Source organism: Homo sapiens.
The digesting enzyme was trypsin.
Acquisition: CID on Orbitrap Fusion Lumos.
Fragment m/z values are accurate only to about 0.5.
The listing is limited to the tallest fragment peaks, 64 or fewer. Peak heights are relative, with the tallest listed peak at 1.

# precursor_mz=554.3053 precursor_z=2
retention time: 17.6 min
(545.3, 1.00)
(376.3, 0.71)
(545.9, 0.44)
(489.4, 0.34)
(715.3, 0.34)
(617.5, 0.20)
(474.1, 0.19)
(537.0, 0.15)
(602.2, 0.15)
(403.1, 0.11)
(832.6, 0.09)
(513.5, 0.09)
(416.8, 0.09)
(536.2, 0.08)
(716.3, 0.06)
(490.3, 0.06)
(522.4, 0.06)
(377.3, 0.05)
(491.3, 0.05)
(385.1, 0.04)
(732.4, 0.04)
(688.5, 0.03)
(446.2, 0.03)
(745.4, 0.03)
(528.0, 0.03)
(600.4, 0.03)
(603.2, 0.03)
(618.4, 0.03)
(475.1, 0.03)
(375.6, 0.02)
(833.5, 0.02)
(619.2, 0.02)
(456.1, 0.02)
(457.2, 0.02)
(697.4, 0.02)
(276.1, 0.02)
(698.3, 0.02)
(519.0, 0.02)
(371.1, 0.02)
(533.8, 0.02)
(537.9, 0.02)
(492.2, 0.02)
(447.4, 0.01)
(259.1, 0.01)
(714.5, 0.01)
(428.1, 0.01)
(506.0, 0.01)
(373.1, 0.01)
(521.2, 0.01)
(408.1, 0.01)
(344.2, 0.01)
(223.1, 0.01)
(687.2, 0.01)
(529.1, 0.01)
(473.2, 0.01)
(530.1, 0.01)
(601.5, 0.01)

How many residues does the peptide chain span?
Length: 8 residues.

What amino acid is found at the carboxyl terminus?
Lysine, written K.

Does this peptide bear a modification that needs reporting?
Yes. To report: oxidation on M2 and a TMT 6/10/11-plex tag on K8.

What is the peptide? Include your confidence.
QM[Oxidation]SGAQIK[TMT6plex], high

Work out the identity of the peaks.
parent-18^2 545.3 | y1 376.3 | y2 489.4 | b7-17 715.3 | y3 617.5 | b5-17 474.1 | b6-17 602.2 | b4-17 403.1 | y6 832.6 | y6^2 416.8 | b7-17 isotope 716.3 | y1 isotope 377.3 | b5 491.3 | b7 732.4 | y4 688.5 | y5 745.4 | y3-17 600.4 | b6-17 isotope 603.2 | y3 isotope 618.4 | b5-17 isotope 475.1 | y6 isotope 833.5 | b2 276.1 | b5 isotope 492.2 | y3-17 isotope 601.5

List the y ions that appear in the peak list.
y1, y2, y3, y4, y5 and y6.